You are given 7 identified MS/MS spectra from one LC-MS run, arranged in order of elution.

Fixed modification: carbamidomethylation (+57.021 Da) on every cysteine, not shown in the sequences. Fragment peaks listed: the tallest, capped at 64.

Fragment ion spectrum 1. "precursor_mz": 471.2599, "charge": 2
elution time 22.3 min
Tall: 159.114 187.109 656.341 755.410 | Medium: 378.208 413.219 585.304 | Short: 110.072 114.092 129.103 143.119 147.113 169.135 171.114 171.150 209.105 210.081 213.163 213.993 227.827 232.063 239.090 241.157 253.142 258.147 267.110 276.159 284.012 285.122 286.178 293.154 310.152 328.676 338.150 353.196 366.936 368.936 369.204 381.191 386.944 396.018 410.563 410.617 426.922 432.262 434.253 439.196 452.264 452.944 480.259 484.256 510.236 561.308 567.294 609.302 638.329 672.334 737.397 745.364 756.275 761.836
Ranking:
  SVVATAHEK (secure, 99%)
Molecular formula: C40H68N12O14
Theoretical neutral mass: 940.4978 Da
Mass error: +7.9 ppm
Bonds covered: 7 of 8
Annotation: 147.113 y1, 276.159 y2, 413.219 y3, 484.256 y4, 585.304 y5, 293.154 y5 2+, 656.341 y6, 328.676 y6 2+, 755.410 y7, 378.208 y7 2+, 187.109 b2, 286.178 b3, 129.103 y1-H2O, 258.147 y2-H2O, 567.294 y5-H2O, 638.329 y6-H2O, 737.397 y7-H2O, 369.204 y7-H2O 2+, 159.114 a2, 143.119 int. VA-CO, 171.114 int. VA, 209.105 int. AH, 267.110 int. HE, 310.152 int. TAH, 338.150 int. AHE, 381.191 int. ATAH, 439.196 int. TAHE, 110.072 H immonium

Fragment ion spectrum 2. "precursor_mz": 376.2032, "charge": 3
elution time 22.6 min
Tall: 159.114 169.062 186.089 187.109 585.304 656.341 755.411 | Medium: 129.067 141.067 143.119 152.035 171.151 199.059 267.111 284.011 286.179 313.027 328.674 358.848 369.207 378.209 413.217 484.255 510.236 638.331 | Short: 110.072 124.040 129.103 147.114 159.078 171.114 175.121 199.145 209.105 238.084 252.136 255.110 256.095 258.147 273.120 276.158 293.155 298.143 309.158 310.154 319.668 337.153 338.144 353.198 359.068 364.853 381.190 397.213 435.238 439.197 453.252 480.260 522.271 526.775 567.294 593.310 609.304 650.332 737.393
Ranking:
  GQSVVATAHEK (secure, 99%)
Molecular formula: C47H79N15O17
Theoretical neutral mass: 1125.5778 Da
Mass error: +8.8 ppm
Bonds covered: 9 of 10
Annotation: 147.114 y1, 276.158 y2, 413.217 y3, 484.255 y4, 585.304 y5, 293.155 y5 2+, 656.341 y6, 328.674 y6 2+, 755.411 y7, 378.209 y7 2+, 186.089 b2, 273.120 b3, 129.103 y1-H2O, 258.147 y2-H2O, 567.294 y5-H2O, 638.331 y6-H2O, 319.668 y6-H2O 2+, 737.393 y7-H2O, 369.207 y7-H2O 2+, 526.775 y10-NH3 2+, 169.062 b2-NH3, 255.110 b3-H2O, 256.095 b3-NH3, 453.252 b5-H2O, 143.119 int. VA-CO, 159.114 int. SV-CO, 171.114 int. VA, 171.151 int. VV-CO, 187.109 int. SV, 199.145 int. VV, 209.105 int. AH, 267.111 int. HE, 286.179 int. SVV, 310.154 int. TAH, 381.190 int. ATAH, 439.197 int. TAHE, 110.072 H immonium

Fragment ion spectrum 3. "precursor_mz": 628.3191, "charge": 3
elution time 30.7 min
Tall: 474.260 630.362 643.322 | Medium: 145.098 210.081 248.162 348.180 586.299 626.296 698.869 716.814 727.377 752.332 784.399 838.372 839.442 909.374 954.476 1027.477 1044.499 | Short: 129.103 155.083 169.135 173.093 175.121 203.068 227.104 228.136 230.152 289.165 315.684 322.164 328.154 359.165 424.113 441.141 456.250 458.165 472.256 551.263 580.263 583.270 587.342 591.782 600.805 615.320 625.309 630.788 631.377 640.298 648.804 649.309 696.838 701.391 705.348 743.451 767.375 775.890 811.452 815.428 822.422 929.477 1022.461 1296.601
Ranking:
  RSDLNGPVDNNNIPETK (secure, 99%)
Molecular formula: C77H127N25O30
Theoretical neutral mass: 1881.9181 Da
Mass error: +9.2 ppm
Bonds covered: 11 of 16
Annotation: 248.162 y2, 474.260 y4, 587.342 y5, 701.391 y6, 815.428 y7, 929.477 y8, 1044.499 y9, 359.165 b3, 472.256 b4, 586.299 b5, 643.322 b6, 322.164 b6 2+, 839.442 b8, 954.476 b9, 591.782 b11 2+, 1296.601 b12, 648.804 b12 2+, 705.348 b13 2+, 129.103 y1-H2O, 230.152 y2-H2O, 456.250 y4-H2O, 1027.477 y9-NH3, 625.309 b6-H2O, 626.296 b6-NH3, 822.422 b8-NH3, 583.270 b11-NH3 2+, 640.298 b12-NH3 2+, 696.838 b13-NH3 2+, 811.452 a8, 155.083 int. GP, 203.068 int. SD, 227.104 int. PE, 228.136 int. LN, 328.154 int. PET, 458.165 int. DNNN, 649.309 b12 2+ 13C

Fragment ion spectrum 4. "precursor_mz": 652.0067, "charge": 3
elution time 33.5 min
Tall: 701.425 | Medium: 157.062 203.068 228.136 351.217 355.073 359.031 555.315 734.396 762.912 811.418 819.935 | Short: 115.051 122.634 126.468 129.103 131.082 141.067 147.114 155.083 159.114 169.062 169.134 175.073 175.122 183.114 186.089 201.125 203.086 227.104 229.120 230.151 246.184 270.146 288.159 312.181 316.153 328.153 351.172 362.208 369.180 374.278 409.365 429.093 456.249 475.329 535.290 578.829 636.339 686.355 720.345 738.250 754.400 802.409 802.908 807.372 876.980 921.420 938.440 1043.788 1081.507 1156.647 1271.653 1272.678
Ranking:
  SDLNGPVDNNNIPETKKV (secure, 99%)
Molecular formula: C82H136N24O31
Theoretical neutral mass: 1952.9803 Da
Mass error: +9.2 ppm
Bonds covered: 10 of 17
Annotation: 246.184 y2, 374.278 y3, 475.329 y4, 701.425 y6, 351.217 y6 2+, 1156.647 y10, 578.829 y10 2+, 636.339 y11 2+, 734.396 y13 2+, 762.912 y14 2+, 819.935 y15 2+, 203.068 b2, 316.153 b3, 754.400 y14-NH3 2+, 811.418 y15-NH3 2+, 175.073 a2, 288.159 a3, 155.083 int. GP, 201.125 int. DL-CO, 227.104 int. PE, 228.136 int. LN, 229.120 int. DL, 230.151 int. TK, 328.153 int. PET, 369.180 int. GPVD, 456.249 int. PETK

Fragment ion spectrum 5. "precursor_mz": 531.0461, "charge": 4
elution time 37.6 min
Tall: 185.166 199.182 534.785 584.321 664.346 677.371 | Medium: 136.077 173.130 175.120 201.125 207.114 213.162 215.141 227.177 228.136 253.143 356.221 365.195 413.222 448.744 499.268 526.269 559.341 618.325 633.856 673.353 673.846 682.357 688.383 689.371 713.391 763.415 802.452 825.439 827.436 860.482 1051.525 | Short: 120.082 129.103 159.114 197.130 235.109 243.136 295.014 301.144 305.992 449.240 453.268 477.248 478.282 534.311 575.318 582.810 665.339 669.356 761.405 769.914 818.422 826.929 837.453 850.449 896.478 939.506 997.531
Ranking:
  IIEINGQSVVATAHEKIVQ(+0.98)A (probable, 90%)
Molecular formula: C93H157N25O31
Theoretical neutral mass: 2120.1477 Da
Mass error: +3.6 ppm
Bonds covered: 13 of 19
Annotation: 559.341 y5, 688.383 y6, 825.439 y7, 413.222 y7 2+, 896.478 y8, 448.744 y8 2+, 997.531 y9, 499.268 y9 2+, 534.785 y10 2+, 584.321 y11 2+, 633.856 y12 2+, 677.371 y13 2+, 769.914 y15 2+, 826.929 y16 2+, 227.177 b2, 356.221 b3, 301.144 y3-NH3, 1051.525 y10-NH3, 526.269 y10-NH3 2+, 575.318 y11-H2O 2+, 761.405 y15-NH3 2+, 818.422 y16-NH3 2+, 837.453 b8-H2O, 199.182 a2, 827.436 y16 2+ 13C

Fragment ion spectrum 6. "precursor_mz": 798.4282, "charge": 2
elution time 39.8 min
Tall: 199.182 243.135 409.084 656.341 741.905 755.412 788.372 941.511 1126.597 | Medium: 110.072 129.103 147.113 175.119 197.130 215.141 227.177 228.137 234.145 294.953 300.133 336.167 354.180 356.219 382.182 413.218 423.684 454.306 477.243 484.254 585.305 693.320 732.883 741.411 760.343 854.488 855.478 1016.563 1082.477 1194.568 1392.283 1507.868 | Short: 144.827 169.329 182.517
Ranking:
  IEINGQSVVATAHEK (secure, 99%)
Molecular formula: C68H114N20O24
Theoretical neutral mass: 1594.8315 Da
Mass error: +6.5 ppm
Bonds covered: 11 of 14
Annotation: 147.113 y1, 413.218 y3, 484.254 y4, 585.305 y5, 656.341 y6, 755.412 y7, 854.488 y8, 941.511 y9, 1126.597 y11, 243.135 b2, 356.219 b3, 129.103 y1-H2O, 732.883 y14-H2O 2+, 215.141 a2, 228.137 int. IN, 300.133 int. NGQ, 110.072 H immonium

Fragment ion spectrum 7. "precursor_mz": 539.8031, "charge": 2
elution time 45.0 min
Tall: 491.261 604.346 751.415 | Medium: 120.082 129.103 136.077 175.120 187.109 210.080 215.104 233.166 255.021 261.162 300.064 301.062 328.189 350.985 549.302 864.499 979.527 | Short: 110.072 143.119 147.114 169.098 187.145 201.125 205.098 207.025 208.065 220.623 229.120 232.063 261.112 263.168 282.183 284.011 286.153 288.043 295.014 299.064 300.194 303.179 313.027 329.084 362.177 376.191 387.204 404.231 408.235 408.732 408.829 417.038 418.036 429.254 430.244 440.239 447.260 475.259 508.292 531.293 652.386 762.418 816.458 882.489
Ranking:
  VDLFISTQR (secure, 99%)
Molecular formula: C48H79N13O15
Theoretical neutral mass: 1077.5819 Da
Mass error: +9.1 ppm
Bonds covered: 8 of 8
Annotation: 175.120 y1, 303.179 y2, 404.231 y3, 491.261 y4, 604.346 y5, 751.415 y6, 864.499 y7, 979.527 y8, 215.104 b2, 328.189 b3, 475.259 b4, 286.153 y2-NH3, 387.204 y3-NH3, 187.109 a2, 300.194 a3, 531.293 p-NH3 2+, 201.125 int. IS, 229.120 int. DL, 233.166 int. LF-CO, 261.162 int. LF, 376.191 int. DLF, 120.082 F immonium

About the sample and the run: The sample under study is from Homo sapiens. The fragmentation method was HCD.